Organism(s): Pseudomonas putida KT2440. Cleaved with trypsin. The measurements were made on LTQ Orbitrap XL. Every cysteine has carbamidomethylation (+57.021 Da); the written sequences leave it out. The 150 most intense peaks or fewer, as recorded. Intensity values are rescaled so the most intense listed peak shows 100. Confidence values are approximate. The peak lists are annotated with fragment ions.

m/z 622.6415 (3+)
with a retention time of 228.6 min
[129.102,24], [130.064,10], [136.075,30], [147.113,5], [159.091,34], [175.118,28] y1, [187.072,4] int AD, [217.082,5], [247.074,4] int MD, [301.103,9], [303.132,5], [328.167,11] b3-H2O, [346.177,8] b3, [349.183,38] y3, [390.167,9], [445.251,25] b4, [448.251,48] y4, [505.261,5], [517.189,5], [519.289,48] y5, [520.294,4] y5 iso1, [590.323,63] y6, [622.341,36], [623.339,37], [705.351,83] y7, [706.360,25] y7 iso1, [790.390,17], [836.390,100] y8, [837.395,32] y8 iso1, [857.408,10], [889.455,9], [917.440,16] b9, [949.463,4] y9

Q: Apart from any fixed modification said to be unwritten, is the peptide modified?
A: Negative.

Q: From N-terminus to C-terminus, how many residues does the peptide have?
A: Number of residues: 18.

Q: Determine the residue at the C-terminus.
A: Arginine, R.

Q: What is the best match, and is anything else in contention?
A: MTLVSQADAIMDAAVSSR 99%